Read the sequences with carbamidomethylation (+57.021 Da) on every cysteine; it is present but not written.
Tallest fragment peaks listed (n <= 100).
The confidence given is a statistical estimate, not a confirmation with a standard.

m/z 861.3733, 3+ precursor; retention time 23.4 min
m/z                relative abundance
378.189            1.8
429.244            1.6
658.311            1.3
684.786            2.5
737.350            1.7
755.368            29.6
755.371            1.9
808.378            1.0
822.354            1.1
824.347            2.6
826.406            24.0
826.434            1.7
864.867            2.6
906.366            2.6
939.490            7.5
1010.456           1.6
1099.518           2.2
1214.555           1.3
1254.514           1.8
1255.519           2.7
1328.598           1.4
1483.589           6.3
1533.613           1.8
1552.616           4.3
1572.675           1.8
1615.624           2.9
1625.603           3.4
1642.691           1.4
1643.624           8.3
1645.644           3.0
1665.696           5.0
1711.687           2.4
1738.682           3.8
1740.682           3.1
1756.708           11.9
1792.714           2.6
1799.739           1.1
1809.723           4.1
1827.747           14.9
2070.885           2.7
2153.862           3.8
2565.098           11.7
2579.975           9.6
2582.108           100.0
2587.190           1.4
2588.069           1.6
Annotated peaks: 429.244 y4; 658.311 y6 +DN; 755.368 y7 +P; 378.189 y7²⁺; 826.406 y8 +A; 939.490 y9 +I; 1099.518 y10 +C; 1214.555 y11 +D; 1328.598 y12 +N; 1572.675 y14 +DE; 2070.885 y18; 737.350 b6; 1010.456 b8 +CI; 1254.514 b10 +DE; 684.786 b11²⁺ +N; 1483.589 b12 +D; 1643.624 b13 +C; 1756.708 b14 +I; 1827.747 b15 +A; 2153.862 b18 +PDN; 1625.603 b13-H2O; 1738.682 b14-H2O; 1809.723 b15-H2O; 1615.624 a13; 1799.739 a15; 2582.108 precursor; 1255.519 b10 iso1
Rank 1: WSHTPQCIDENDCIAPDNPNAK
Assignment confidence: 0.99
Mods: only the fixed ones | Theoretical neutral mass: 2581.0962 Da | Explained intensity: 80% | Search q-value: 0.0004 | Source protein: Sushi domain-containing protein (GSONMT00033138001, A0A060YQ67) | Stretches of unproven order: W1-T4, P5-Q6, C7-I8, D9-E10, D17-N18, P19-K22

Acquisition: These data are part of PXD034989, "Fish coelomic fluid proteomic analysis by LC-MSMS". The sample: organism: Oncorhynchus mykiss. The sample was digested using trypsin. Instrument: timsTOF Pro.